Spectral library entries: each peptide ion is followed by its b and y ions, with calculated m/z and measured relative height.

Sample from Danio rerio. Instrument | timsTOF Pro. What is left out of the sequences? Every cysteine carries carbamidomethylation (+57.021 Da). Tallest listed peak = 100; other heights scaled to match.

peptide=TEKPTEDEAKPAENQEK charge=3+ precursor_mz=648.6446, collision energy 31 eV
231.098/70[b2+]  276.155/38[y2+]  324.153/24[y5++]  359.193/8[b3+]  408.198/100[y7++]  456.245/48[b4+]  465.706/47[b8++]  472.246/29[y8++]  501.225/42[b9++]  507.764/8[y9++]
518.257/19[y4+]  565.272/38[b10++]  572.286/56[y10++]  647.299/32[y5+]  649.317/50[b12++]  686.336/40[b6+]  718.337/39[y6+]  793.371/74[y14++]  801.362/9[b7+]  815.389/65[y7+]
834.889/52[b15++]  857.418/44[y15++]  899.411/17[b16++]  921.939/17[y16++]  930.405/23[b8+]  943.484/22[y8+]  1001.442/8[b9+]  1014.521/32[y9+]

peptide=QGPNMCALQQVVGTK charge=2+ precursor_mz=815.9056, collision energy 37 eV
248.160/30[y2+]  305.182/47[y3+]  397.183/28[b4+]  404.250/87[y4+]  503.319/100[y5+]  528.224/41[b5+]  631.377/22[y6+]  688.254/34[b6+]  759.291/34[b7+]  759.436/36[y7+]
872.375/42[b8+]  872.520/51[y8+]  943.557/37[y9+]  1103.588/11[y10+]  1128.492/43[b10+]  1326.629/10[b12+]

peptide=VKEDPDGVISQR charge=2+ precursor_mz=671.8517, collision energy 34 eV
228.171/22[b2+]  303.178/15[y2+]  357.213/36[b3+]  390.210/29[y3+]  472.240/100[b4+]  503.294/44[y4+]  569.293/14[b5+]  602.362/16[y5+]  659.383/78[y6+]  684.320/11[b6+]
741.341/3[b7+]  774.410/24[y7+]  840.410/14[b8+]  871.463/59[y8+]  953.494/15[b9+]  986.490/48[y9+]  1115.533/42[y10+]  1168.584/5[b11+]  1243.628/2[y11+]

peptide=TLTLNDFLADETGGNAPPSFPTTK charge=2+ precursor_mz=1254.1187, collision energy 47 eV
248.160/43[y2+]  446.261/100[y4+]  593.329/47[y5+]  658.341/42[b6+]  777.414/60[y7+]  805.409/17[b7+]  874.467/21[y8+]  1104.557/17[b10+]  1116.568/79[y11+]  1633.770/19[b16+]

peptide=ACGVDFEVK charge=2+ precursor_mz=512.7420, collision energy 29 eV
232.075/30[b2+]  246.181/50[y2+]  289.096/34[b3+]  375.224/46[y3+]  388.165/27[b4+]  503.192/26[b5+]  522.292/37[y4+]  637.319/46[y5+]  736.388/41[y6+]  793.409/100[y7+]
953.440/11[y8+]

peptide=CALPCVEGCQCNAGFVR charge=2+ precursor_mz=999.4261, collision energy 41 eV
345.159/100[b3+]  421.256/70[y3+]  478.277/53[y4+]  549.314/53[y5+]  663.357/84[y6+]  701.311/60[b6+]  830.354/47[b7+]

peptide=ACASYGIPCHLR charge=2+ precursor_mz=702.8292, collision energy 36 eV
232.075/88[b2+]  288.203/64[y2+]  303.112/83[b3+]  390.144/62[b4+]  425.262/46[y3+]  553.208/32[b5+]  585.293/45[y4+]  610.229/14[b6+]  682.345/94[y5+]  723.313/30[b7+]
795.429/56[y6+]  852.451/100[y7+]  1015.514/56[y8+]  1102.546/32[y9+]  1173.583/31[y10+]

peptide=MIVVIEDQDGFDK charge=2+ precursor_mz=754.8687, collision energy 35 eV
245.132/76[b2+]  262.140/15[y2+]  344.200/100[b3+]  409.208/20[y3+]  443.269/35[b4+]  466.230/11[y4+]  556.353/21[b5+]  581.257/60[y5+]  685.395/11[b6+]  709.315/20[y6+]
824.342/24[y7+]  953.385/32[y8+]  1043.508/13[b9+]  1066.469/5[y9+]  1100.529/6[b10+]  1165.537/48[y10+]  1264.606/9[y11+]

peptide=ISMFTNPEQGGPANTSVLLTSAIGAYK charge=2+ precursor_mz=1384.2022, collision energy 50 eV
332.164/52[b3+]  381.213/52[y3+]  438.235/100[y4+]  622.356/63[y6+]  694.323/16[b6+]  709.388/72[y7+]  810.436/15[y8+]  923.520/27[y9+]  1036.604/33[y10+]  1048.477/37[b9+]

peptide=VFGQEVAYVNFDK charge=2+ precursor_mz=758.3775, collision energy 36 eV
247.144/4[b2+]  262.140/5[y2+]  304.166/1[b3+]  409.208/21[y3+]  432.224/9[b4+]  523.251/26[y4+]  561.267/29[b5+]  622.320/18[y5+]  660.335/13[b6+]  731.372/16[b7+]
785.383/43[y6+]  856.420/100[y7+]  894.436/6[b8+]  955.488/53[y8+]  993.504/8[b9+]  1084.531/58[y9+]  1107.547/2[b10+]  1212.589/3[y10+]  1254.615/1[b11+]  1269.611/15[y11+]
1416.679/6[y12+]